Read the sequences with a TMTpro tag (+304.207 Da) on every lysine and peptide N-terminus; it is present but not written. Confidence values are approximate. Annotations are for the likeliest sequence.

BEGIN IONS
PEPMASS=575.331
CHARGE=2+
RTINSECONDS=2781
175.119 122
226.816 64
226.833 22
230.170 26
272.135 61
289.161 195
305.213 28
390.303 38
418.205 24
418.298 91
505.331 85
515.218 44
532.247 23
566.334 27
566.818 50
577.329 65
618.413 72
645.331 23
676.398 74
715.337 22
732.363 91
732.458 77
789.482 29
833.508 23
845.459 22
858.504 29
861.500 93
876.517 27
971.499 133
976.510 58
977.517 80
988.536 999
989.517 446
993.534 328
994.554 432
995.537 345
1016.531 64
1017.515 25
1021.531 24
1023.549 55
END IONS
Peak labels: y1 (175.119); y2 (289.161); y3 (418.205); y4 (532.247); y5 (645.331); y6 (732.363); b1 (418.298); b2 (505.331); b3 (618.413); b4 (732.458); b5 (861.500); y2-NH3 (272.135); y4-NH3 (515.218); y6-NH3 (715.337); a1 (390.303); a5 (833.508); precursor-NH3++ (566.818); cleaved tag (305.213)
Sequences that fit:
1) ISLNENR	confident
Formula: C42[13C]7H85N13[15N]2O16; Theoretical neutral mass: 1148.6474 Da; From protein: Branched-chain amino acid ABC transporter, amino acid-binding protein (Bd3385, Q6MHZ9); Residues: 343-349; Neutral mass: 1148.647 Da; Residues whose order the peaks leave open: none

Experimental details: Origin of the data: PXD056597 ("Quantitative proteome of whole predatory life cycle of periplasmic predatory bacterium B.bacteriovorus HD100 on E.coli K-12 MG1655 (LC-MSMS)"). Sample: Bdellovibrio bacteriovorus HD100. Digestion: trypsin. Spectrometer: Orbitrap Fusion Lumos.